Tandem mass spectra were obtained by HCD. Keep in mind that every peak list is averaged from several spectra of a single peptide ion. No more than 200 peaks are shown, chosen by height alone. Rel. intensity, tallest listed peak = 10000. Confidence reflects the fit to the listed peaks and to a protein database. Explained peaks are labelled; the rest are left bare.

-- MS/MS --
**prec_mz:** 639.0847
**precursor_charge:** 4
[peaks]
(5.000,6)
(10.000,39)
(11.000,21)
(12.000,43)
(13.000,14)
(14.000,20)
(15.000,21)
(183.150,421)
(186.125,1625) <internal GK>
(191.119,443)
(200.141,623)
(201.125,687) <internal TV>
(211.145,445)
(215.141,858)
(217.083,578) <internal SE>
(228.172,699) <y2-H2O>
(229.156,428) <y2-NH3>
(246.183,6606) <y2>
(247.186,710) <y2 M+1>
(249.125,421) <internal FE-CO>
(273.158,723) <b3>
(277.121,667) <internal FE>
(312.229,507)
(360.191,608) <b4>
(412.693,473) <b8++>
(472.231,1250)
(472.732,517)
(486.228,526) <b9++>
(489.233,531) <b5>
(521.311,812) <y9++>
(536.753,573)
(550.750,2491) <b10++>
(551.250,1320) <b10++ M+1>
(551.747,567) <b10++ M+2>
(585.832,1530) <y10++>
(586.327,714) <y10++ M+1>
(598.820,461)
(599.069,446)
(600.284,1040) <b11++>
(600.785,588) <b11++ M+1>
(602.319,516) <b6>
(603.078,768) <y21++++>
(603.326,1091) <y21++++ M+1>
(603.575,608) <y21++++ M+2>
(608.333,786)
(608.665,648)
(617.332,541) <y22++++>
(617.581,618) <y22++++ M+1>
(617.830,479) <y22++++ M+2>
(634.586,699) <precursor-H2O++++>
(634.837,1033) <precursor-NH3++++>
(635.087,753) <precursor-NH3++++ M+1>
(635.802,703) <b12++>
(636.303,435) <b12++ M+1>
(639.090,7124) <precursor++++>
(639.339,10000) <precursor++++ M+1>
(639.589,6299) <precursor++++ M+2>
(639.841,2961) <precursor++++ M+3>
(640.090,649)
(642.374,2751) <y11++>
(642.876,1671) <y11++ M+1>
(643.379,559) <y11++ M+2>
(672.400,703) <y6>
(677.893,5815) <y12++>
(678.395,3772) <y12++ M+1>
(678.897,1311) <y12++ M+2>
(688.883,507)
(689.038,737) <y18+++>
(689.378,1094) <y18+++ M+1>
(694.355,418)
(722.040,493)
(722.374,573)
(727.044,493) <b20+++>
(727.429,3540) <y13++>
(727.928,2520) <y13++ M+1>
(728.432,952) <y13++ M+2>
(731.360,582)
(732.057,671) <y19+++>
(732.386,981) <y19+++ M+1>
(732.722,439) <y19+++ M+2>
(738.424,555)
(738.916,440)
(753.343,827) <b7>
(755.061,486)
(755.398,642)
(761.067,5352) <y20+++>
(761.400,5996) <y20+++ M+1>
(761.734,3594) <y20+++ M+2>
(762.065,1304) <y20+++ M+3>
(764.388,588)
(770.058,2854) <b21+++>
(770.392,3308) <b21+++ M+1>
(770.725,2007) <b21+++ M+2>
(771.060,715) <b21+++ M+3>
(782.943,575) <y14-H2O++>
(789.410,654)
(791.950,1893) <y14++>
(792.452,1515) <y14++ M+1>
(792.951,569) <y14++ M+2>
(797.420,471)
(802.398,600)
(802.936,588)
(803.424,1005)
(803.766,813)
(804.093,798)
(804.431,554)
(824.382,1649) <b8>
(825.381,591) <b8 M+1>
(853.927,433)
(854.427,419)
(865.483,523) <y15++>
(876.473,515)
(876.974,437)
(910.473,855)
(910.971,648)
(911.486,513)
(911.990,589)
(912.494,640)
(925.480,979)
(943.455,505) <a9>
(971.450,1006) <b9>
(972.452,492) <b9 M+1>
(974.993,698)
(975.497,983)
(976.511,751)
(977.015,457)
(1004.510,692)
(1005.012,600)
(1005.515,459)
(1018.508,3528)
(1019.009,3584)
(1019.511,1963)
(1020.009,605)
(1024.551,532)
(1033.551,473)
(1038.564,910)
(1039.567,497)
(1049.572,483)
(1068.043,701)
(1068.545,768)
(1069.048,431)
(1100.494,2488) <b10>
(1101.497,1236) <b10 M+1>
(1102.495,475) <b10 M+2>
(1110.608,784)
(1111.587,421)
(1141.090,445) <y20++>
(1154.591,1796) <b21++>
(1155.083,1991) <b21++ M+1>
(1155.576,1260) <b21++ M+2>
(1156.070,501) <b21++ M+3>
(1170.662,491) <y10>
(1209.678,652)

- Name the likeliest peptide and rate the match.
  SGKSELEAFEVALENVRPTVEVK + a sodium ion in place of a proton (+21.982 Da) (site open)
Confidence: high
Other candidates: none